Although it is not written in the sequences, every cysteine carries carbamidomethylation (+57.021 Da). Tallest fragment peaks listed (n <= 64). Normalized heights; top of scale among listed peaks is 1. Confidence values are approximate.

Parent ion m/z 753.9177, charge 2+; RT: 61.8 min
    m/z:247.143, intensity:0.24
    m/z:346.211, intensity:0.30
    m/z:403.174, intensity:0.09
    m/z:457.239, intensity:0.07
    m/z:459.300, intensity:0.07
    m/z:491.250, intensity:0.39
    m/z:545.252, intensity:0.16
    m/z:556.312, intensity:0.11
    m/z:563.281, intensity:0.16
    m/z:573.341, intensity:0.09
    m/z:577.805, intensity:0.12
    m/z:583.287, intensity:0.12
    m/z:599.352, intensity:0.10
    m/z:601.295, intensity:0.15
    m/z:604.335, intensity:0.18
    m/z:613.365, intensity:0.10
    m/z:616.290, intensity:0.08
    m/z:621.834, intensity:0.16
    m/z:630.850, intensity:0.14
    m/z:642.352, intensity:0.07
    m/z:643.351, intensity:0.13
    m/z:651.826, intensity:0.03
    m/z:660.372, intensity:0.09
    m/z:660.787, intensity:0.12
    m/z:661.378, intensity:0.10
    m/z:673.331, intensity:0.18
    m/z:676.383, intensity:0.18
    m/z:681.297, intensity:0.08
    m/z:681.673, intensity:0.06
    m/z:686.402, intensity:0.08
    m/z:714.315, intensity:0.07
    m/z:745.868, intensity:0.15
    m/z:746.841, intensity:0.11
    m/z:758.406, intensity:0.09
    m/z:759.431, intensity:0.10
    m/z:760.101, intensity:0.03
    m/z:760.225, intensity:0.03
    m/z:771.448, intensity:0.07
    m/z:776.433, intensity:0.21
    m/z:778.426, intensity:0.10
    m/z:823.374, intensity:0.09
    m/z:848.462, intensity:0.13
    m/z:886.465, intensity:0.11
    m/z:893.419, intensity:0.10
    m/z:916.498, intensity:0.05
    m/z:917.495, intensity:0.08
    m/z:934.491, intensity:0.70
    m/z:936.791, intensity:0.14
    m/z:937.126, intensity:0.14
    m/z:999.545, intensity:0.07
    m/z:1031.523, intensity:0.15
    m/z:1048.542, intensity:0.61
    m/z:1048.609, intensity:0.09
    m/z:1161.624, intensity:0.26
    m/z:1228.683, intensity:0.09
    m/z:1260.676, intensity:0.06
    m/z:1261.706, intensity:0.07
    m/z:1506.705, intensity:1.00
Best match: VFVLNSATAITQSR - secure
Mods: none; Mass error: +0.4 ppm; Explained intensity: 49%; Bonds covered: 8 of 13; Residues the ladder does not order: V1-F2, T8-A9, T11-R14
Peak labels: 934.491: y9; 1048.542: y10; 491.250: y4; 346.211: b3; 1161.624: y11; 247.143: b2; 776.433: y7; 604.335: y5; 621.834: y12-18^2; 1031.523: y10-17; 630.850: y12^2; 643.351: b6-17; 886.465: b9-17; 556.312: b5-17; 758.406: y7-18; 573.341: b5; 660.372: b6; 459.300: b4; 642.352: b6-18; 999.545: b10-17; 1260.676: y12; 916.498: y9-18

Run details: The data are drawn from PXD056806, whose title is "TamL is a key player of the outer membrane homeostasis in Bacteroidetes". The sample under study is from Flavobacterium johnsoniae. Conditions of this sample: medium: CYE medium. Digestion: trypsin. Instrument used: timsTOF Pro.